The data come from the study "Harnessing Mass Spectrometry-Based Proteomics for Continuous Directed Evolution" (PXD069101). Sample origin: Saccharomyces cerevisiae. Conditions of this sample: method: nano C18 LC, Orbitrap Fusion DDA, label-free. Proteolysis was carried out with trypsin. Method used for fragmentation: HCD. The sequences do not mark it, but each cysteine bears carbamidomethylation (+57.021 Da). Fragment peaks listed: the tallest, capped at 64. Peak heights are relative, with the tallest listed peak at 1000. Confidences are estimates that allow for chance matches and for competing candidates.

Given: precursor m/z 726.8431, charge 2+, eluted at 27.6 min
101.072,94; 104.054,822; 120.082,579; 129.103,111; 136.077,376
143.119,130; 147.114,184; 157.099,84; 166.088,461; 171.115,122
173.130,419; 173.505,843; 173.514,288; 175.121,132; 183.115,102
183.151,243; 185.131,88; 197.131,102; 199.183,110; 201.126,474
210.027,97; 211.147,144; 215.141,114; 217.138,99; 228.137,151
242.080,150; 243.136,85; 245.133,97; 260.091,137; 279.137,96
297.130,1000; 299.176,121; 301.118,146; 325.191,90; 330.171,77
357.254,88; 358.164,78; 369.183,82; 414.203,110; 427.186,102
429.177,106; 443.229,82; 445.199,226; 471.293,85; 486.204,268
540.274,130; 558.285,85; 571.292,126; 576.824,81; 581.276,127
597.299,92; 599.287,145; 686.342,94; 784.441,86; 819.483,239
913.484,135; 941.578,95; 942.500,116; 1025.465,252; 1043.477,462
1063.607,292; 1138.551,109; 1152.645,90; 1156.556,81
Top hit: SLEDLGAGDQGIMF [99%]
Calculated monoisotopic mass: 1451.6602 Da | Precursor error: +7.8 ppm | Organism: Saccharomyces cerevisiae | Observed mass: 1451.672 Da | Residues whose order the peaks leave open: S1-L2, G6-A7, G8-G11
Ions assigned:
101.072,94 immonium Q; 104.054,822 immonium M; 120.082,579 immonium F; 129.103,111 n/a; 136.077,376 n/a
143.119,130 internal-LG-CO; 147.114,184 n/a; 157.099,84 n/a; 166.088,461 y1; 171.115,122 internal-LG
173.130,419 a2; 173.505,843 n/a; 173.514,288 n/a; 175.121,132 n/a; 183.115,102 b2-H2O
183.151,243 n/a; 185.131,88 n/a; 197.131,102 n/a; 199.183,110 n/a; 201.126,474 b2
210.027,97 n/a; 211.147,144 n/a; 215.141,114 internal-LE-CO; 217.138,99 internal-IM-CO; 228.137,151 n/a
242.080,150 n/a; 243.136,85 internal-LE; 245.133,97 internal-IM; 260.091,137 n/a; 279.137,96 n/a
297.130,1000 y2; 299.176,121 internal-QGI; 301.118,146 internal-GDQ; 325.191,90 n/a; 330.171,77 b3
357.254,88 n/a; 358.164,78 internal-LED; 369.183,82 n/a; 414.203,110 internal-DQGI; 427.186,102 b4-H2O
429.177,106 n/a; 443.229,82 n/a; 445.199,226 b4; 471.293,85 n/a; 486.204,268 n/a
540.274,130 b5-H2O; 558.285,85 b5; 571.292,126 n/a; 576.824,81 n/a; 581.276,127 n/a
597.299,92 b6-H2O; 599.287,145 n/a; 686.342,94 b7; 784.441,86 n/a; 819.483,239 n/a
913.484,135 n/a; 941.578,95 n/a; 942.500,116 n/a; 1025.465,252 b11-H2O; 1043.477,462 b11
1063.607,292 n/a; 1138.551,109 b12-H2O; 1152.645,90 n/a; 1156.556,81 b12